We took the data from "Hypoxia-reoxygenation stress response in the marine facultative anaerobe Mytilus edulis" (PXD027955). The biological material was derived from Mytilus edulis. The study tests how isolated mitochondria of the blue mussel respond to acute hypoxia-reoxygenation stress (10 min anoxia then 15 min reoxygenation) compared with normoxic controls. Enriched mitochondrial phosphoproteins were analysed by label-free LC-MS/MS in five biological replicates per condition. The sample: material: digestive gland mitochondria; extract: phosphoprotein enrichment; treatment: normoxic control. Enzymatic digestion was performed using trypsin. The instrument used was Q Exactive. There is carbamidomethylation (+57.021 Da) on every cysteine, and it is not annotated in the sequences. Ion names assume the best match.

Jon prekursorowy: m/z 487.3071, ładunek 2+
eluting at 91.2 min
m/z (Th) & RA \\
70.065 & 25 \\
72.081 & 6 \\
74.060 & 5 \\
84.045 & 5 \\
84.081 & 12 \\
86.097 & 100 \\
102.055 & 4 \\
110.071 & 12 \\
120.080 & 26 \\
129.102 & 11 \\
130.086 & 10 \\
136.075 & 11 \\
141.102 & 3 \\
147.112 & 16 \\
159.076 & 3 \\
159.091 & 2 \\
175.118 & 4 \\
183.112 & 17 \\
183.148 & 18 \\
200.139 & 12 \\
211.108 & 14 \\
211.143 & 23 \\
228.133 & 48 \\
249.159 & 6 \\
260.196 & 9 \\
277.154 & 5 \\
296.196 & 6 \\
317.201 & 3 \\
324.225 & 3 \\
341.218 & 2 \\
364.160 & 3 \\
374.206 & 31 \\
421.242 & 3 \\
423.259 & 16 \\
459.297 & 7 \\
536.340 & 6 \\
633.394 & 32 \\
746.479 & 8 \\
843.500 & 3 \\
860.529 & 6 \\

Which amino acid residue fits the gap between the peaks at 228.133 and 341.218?
The distance between the peaks is 113.085, which fits the residue mass of leucine or isoleucine (L/I), 113.084.

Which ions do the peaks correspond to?
imm. L/I (86.097), b2 (228.133), y5 (633.394), int(PIY) (374.206), imm. P (70.065), int(LP) (211.143), int(LP-CO) (183.148), y1 (147.112), y3 (423.259), b2-NH3 (211.108), imm. K-NH3 (84.081), a2 (200.139), imm. Y (136.075), y1-H2O (129.102), y1-NH3 (130.086), y2 (260.196), y6 (746.479), int(IY-CO) (249.159), y4 (536.340), y7 (860.529), int(IY) (277.154), y5++ (317.201), y7-NH3 (843.500), int(LPI) (324.225), b4-NH3 (421.242), b3 (341.218)

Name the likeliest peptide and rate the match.
LNLPIYIK, 99%

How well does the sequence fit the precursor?
The deviation from the calculated m/z of 487.3077 is -1.2 ppm.

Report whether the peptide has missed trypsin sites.
No, none.

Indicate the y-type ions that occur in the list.
y1, y2, y3, y4, y5, y6 and y7.